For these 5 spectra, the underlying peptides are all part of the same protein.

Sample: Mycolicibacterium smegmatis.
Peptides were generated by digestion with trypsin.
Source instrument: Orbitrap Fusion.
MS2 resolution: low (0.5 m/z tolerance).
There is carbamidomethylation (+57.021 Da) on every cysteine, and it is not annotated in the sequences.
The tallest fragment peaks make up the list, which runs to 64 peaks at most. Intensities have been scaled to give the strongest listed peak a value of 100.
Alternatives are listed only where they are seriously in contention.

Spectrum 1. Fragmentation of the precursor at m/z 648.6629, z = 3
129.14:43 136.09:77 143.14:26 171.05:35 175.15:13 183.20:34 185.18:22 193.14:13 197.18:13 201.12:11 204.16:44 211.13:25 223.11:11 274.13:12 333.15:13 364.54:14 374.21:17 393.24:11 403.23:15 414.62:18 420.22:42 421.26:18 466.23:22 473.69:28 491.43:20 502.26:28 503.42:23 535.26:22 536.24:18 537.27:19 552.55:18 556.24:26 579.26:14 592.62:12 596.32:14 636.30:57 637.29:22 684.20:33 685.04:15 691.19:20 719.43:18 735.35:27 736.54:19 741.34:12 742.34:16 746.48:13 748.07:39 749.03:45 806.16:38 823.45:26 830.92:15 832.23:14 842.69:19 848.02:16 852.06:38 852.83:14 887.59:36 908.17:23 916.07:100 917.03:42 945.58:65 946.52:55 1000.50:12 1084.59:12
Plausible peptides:
  IGATVHAM[Oxidation]TTPLVTDSEGK	0.99
Ions assigned: 129.14: y1-H2O, 143.14: a2, 171.05: b2, 204.16: y2, 333.15: y3, 403.23: y4-NH3, 420.22: y4, 491.43: b10-H2O^2, 535.26: y5, 579.26: b6, 596.32: b12-H2O^2, 636.30: y6, 637.29: y6+i, 735.35: y7, 852.06: y16^2, 887.59: y17^2, 916.07: y18^2, 945.58: y9

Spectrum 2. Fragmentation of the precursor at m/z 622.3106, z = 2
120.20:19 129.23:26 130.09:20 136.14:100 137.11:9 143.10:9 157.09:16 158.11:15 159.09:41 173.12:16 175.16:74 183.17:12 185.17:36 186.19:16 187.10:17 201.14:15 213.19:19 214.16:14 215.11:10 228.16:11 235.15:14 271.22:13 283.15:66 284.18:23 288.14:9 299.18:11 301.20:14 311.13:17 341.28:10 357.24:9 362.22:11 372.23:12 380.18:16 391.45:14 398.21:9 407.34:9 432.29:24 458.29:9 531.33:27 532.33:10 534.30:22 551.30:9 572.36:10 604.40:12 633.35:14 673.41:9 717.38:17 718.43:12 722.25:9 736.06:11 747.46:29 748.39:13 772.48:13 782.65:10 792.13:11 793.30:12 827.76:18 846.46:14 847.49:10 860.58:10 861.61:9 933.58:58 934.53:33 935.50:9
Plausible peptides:
  YFSVNVMLDR	0.99
Ions assigned: 120.20: immonium F, 175.16: y1, 283.15: a2, 311.13: b2, 380.18: b3-H2O, 398.21: b3, 534.30: y4, 633.35: y5, 747.46: y6, 748.39: y6+i, 846.46: y7, 847.49: y7+i, 933.58: y8, 934.53: y8+i

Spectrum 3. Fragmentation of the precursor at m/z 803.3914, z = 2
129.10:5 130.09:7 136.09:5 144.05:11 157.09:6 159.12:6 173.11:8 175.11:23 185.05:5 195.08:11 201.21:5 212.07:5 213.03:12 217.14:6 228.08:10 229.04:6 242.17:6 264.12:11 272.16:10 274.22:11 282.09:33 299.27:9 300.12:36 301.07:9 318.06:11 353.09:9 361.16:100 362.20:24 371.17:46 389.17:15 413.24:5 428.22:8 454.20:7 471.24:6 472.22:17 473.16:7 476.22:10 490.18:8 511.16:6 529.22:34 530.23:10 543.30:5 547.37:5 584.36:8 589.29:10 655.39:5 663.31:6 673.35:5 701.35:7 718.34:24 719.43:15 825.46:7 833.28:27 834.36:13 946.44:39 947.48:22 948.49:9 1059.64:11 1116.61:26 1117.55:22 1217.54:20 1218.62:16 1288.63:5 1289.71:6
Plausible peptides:
  [Acetyl]-TSSATGILDELDWR	0.99
Ions assigned: 144.05: b1, 157.09: y1-H2O, 159.12: immonium W, 175.11: y1, 213.03: b2-H2O, 300.12: b3-H2O, 318.06: b3, 361.16: y2, 362.20: y2+i, 371.17: b4-H2O, 389.17: b4, 472.22: b5-H2O, 476.22: y3, 490.18: b5, 529.22: b6-H2O, 530.23: b6-H2O+i, 547.37: b6, 589.29: y4, 701.35: y5-NH3, 718.34: y5, 833.28: y6, 834.36: y6+i, 946.44: y7, 947.48: y7+i, 1059.64: y8, 1116.61: y9, 1117.55: y9+i, 1217.54: y10, 1218.62: y10+i, 1288.63: y11

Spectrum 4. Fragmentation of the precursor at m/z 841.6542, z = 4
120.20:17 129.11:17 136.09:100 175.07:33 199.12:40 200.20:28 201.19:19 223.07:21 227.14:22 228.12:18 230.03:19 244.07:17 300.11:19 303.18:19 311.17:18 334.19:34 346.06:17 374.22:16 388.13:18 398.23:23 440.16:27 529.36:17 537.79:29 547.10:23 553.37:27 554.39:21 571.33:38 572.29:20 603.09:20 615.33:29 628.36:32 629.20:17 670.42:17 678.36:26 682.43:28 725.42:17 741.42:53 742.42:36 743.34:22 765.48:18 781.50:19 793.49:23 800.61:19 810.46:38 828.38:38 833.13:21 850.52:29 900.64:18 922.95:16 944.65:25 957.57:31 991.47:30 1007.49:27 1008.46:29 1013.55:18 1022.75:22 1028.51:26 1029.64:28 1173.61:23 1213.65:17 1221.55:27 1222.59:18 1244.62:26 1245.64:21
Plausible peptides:
  RLEGDGISYTEFSYM[Oxidation]LLQANDYVELHQR	0.99
Ions assigned: 120.20: immonium F, 129.11: a1, 136.09: immonium Y, 175.07: y1, 303.18: y2, 440.16: y3, 553.37: y4, 571.33: b5, 628.36: b6, 629.20: b6+i, 682.43: y5, 741.42: b7, 781.50: y6, 828.38: b8, 944.65: y7, 991.47: b9, 1173.61: y9, 1221.55: b11, 1222.59: b11+i, 1244.62: y10, 1245.64: y10+i

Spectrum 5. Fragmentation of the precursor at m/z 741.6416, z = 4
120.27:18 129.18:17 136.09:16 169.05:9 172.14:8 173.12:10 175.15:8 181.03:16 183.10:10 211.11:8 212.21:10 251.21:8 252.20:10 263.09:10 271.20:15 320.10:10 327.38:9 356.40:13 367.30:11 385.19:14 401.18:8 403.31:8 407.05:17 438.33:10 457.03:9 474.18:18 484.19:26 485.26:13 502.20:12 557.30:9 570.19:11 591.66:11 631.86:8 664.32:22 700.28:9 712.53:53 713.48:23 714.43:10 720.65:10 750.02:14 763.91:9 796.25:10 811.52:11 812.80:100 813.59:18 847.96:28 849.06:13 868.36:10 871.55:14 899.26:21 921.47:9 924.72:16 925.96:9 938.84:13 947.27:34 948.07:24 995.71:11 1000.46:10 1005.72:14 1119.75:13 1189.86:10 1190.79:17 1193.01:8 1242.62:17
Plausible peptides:
  GPM[Oxidation]TVYSGFDPTAPSLHAGHLVPLLTLR	0.99
Ions assigned: 120.27: immonium F, 136.09: immonium Y, 175.15: y1, 271.20: y2-NH3, 385.19: b4-H2O, 403.31: b4, 484.19: b5-H2O or y4-H2O, 502.20: b5 or y4, 631.86: y18^3, 712.53: y6, 713.48: y6+i, 720.65: y13^2, 763.91: y14^2, 811.52: y7, 812.80: y15^2, 847.96: y16^2, 924.72: y8, 947.27: y18^2, 1189.86: y11

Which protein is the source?
Tyrosine--tRNA ligase (tyrS, A0QYR4).

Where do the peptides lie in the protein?
TSSATGILDELDWR (6-19), GPMTVYSGFDPTAPSLHAGHLVPLLTLR (38-65), YFSVNVMLDR (150-159), RLEGDGISYTEFSYMLLQANDYVELHQR (165-192), IGATVHAMTTPLVTDSEGK (219-237).

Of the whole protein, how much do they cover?
Sequence coverage: 99/440 residues, 22%.